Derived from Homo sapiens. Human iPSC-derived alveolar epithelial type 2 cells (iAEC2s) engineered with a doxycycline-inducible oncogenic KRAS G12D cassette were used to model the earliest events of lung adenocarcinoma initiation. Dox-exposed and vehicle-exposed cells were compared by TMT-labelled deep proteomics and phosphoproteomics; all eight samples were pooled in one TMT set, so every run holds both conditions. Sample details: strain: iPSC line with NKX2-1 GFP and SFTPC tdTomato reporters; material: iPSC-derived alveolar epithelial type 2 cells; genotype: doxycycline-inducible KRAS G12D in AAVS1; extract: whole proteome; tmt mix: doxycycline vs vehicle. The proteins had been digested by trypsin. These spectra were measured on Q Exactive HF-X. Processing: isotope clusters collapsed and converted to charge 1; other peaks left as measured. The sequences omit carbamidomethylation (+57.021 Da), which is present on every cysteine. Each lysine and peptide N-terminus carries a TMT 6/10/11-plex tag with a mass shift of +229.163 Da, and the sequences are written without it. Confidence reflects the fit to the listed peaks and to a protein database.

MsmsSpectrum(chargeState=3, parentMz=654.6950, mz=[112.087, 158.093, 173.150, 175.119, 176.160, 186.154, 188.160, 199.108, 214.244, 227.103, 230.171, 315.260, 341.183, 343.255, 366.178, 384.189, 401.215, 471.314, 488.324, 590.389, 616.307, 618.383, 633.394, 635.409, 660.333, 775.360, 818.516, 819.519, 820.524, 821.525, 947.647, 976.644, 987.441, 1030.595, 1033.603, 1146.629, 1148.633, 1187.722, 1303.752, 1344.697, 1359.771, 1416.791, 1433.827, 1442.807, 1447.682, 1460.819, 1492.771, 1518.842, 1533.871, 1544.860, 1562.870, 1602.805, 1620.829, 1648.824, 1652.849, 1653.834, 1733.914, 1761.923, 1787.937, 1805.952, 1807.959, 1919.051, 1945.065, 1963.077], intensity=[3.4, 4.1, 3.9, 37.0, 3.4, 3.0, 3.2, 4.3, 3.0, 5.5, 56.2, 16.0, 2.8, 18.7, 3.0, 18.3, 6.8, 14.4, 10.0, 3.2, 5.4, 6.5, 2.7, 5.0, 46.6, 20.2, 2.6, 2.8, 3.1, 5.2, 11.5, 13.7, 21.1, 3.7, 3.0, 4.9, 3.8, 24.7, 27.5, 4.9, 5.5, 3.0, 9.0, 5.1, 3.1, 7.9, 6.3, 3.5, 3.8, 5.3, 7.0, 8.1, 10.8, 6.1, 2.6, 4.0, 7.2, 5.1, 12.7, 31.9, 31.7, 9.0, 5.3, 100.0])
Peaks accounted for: immonium R-NH3 = 112.087 | y1-NH3 = 158.093 | y1 = 175.119 | TP internal = 199.108 | PE internal = 227.103 | tag ion = 230.171 | a1 = 315.260 | b1 = 343.255 | y3-NH3 = 384.189 | y3 = 401.215 | b2 = 471.314 | b4(2+) = 488.324 | a3 = 590.389 | b3 = 618.383 | QFK internal = 633.394 | y6 = 660.333 | y7 = 775.360 | y9 = 987.441 | b6 = 1187.722 | y10 = 1344.697 | b8 = 1359.771 | b9-H2O = 1442.807 | b9 = 1460.819 | y12-NH3 = 1602.805
Proposed peptide: IQFKPDDGTTPER (firm)
Formula: C81[13C]8H142N20[15N]2O27 | Calculated monoisotopic mass: 1961.0624 Da | Protein match: Far upstream element-binding protein 1 (FUBP1, Q96AE4) | Organism: Homo sapiens | Observed mass: 1961.063 Da | Order taken from the database: P5-D6, P11-E12